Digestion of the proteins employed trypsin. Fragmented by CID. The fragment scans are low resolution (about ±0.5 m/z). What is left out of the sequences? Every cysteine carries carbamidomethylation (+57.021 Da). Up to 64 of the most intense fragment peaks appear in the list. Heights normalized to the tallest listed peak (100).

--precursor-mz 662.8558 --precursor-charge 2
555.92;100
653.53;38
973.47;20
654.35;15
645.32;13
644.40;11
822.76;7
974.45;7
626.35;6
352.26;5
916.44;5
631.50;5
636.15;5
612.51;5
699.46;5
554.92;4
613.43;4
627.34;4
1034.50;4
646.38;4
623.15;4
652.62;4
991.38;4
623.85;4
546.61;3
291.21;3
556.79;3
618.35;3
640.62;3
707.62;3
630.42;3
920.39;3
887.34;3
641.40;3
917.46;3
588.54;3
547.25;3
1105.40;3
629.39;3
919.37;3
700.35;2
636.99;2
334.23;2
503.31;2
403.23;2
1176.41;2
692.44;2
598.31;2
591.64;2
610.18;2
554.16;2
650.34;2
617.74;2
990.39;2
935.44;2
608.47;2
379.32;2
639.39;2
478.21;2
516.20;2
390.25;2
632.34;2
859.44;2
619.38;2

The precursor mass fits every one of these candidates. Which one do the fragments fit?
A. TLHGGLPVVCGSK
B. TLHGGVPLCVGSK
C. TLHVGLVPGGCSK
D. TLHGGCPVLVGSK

D = TLHGGCPVLVGSK.

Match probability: 0.99
Fragment matches:
555.92  y11^2
653.53  precursor-H2O^2
973.47  y10
974.45  y10 M+1
626.35  b6
352.26  b3
916.44  y9
699.46  y7
1034.50  b10
291.21  y3
700.35  y7 M+1
334.23  b3-H2O
503.31  y5
598.31  a6
935.44  b9
390.25  y4